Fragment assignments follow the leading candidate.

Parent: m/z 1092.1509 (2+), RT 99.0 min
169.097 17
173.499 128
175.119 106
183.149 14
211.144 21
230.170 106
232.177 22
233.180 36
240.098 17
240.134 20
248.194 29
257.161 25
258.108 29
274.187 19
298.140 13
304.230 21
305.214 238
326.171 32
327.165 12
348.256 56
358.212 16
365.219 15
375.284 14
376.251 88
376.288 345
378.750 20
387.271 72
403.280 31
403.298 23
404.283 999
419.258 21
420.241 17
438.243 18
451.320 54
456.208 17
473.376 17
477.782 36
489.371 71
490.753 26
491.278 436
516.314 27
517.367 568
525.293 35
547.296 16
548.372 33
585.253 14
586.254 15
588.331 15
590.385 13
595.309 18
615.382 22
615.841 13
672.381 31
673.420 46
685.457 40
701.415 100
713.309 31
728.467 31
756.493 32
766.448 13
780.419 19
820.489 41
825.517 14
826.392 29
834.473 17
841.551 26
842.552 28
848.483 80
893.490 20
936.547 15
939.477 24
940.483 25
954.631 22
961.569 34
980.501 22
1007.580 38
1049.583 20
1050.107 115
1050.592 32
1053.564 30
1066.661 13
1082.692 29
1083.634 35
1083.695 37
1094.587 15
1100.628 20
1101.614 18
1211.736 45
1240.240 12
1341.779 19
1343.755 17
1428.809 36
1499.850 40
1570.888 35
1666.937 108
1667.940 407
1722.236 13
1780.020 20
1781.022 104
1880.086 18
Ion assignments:
175.119 y1
274.187 y2
387.271 y3
516.314 y4
615.382 y5
728.467 y6
841.551 y7
954.631 y8
1082.692 y9
1211.736 y10
1666.937 y15
1780.020 y16
404.283 b1
517.367 b2
685.457 b4
756.493 b5
1101.614 b8
257.161 y2-NH3
825.517 b6-H2O
376.288 a1
489.371 a2
1083.634 parent-NH3++
169.097 internal PA
183.149 internal IP-CO
211.144 internal IP
240.098 internal EQ-H2O
240.134 internal PAA
258.108 internal EQ
327.165 internal PAAS
456.208 internal PAASE
585.253 internal PAASEE
305.214 cleaved tag
842.552 y7 13C
1083.695 y9 13C
Hits:
1. (tmtpro)-VIPAASEEQLLLVELVR | 99%
Formula: C93[13C]7H172N22[15N]2O29; Monoisotopic mass: 2182.2898 Da; Explained intensity: 51%; Backbone bonds with an ion: 14 of 16

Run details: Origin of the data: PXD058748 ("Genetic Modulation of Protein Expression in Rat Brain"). The sample was prepared from Rattus norvegicus. Recorded for this sample: material: whole brain. The proteins were cleaved with trypsin. Fragmentation by HCD; spectra measured on Orbitrap Fusion.